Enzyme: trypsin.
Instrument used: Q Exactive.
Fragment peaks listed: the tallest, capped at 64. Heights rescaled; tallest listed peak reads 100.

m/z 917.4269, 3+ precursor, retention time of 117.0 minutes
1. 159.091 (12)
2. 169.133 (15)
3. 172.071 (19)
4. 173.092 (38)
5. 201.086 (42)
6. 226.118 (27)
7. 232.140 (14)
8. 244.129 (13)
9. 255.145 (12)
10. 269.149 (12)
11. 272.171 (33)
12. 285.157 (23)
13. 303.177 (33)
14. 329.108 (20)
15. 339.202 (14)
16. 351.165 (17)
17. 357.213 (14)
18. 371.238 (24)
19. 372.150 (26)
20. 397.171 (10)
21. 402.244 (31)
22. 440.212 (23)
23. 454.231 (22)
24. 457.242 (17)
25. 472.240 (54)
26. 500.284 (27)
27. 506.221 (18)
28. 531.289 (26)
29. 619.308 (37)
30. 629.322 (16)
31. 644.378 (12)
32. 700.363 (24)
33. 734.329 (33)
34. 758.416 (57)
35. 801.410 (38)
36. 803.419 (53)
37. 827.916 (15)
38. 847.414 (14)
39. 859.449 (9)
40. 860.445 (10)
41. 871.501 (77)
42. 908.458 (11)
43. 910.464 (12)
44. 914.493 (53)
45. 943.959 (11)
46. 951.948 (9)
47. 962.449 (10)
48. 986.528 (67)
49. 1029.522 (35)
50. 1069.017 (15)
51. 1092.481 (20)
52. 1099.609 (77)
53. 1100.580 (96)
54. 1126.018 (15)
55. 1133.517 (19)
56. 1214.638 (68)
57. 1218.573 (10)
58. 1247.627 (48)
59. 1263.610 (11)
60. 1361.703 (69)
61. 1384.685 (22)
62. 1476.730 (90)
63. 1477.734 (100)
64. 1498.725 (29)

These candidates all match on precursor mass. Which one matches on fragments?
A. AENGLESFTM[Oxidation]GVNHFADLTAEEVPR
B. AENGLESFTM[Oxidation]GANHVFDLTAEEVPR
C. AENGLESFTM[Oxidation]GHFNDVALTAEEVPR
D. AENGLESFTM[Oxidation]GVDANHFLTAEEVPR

AENGLESFTM[Oxidation]GVNHFADLTAEEVPR, option A.

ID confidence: 99%
Peaks accounted for:
173.092 → a2
201.086 → b2
255.145 → y2-NH3
272.171 → y2
285.157 → internal-NGL
371.238 → y3
372.150 → b4
500.284 → y4
629.322 → y5
700.363 → y6
801.410 → y7
827.916 → y15²⁺
914.493 → y8
951.948 → y17²⁺
1029.522 → y9
1069.017 → y19²⁺
1126.018 → b21²⁺
1133.517 → y20²⁺
1218.573 → y22²⁺
1247.627 → y11
1384.685 → y12
1498.725 → y13